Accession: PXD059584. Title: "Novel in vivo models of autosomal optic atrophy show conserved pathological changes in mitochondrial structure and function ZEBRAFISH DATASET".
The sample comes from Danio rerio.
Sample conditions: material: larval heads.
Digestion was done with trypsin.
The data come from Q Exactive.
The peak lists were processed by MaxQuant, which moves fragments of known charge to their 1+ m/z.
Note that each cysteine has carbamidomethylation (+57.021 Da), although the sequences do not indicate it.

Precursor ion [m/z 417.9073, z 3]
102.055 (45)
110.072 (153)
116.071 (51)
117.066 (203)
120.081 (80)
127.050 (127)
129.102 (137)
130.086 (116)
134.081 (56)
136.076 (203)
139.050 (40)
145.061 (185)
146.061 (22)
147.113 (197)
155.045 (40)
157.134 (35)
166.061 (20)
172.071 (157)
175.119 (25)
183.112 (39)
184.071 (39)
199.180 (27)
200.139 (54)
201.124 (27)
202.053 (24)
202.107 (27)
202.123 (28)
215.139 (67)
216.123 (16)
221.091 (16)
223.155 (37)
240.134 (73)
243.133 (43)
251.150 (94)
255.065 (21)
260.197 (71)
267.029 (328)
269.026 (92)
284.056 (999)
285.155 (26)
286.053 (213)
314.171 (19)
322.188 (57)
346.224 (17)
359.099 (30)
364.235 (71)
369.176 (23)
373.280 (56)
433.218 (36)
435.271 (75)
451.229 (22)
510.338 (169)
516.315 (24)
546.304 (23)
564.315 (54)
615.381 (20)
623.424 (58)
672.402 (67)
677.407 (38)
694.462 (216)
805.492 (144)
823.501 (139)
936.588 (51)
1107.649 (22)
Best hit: GSGNLEAIHLIK
Estimated probability: 99%
Formula: C55H94N16O17
Calculated mass: 1250.6983 Da
Protein match: T-complex protein 1 subunit beta (cct2, Q6PBW6)
Protein positions: 192-203
Precursor neutral mass: 1250.700 Da
Order taken from the database: G1-S2, G3-N4
Ions assigned: 694.462 [y6], 117.066 [a2], 147.113 [y1], 145.061 [b2], 510.338 [y4], 110.072 [H immonium], 805.492 [y7-H2O], 823.501 [y7], 129.102 [y1-H2O], 127.050 [b2-H2O], 130.086 [y1-NH3], 435.271 [AIHL internal], 260.197 [y2], 364.235 [IHL internal], 623.424 [y5], 322.188 [AIH internal], 373.280 [y3], 936.588 [y8], 102.055 [E immonium], 184.071 [b3-H2O], 285.155 [GNL internal], 451.229 [EAIH internal], 1107.649 [y10], 314.171 [LEA internal]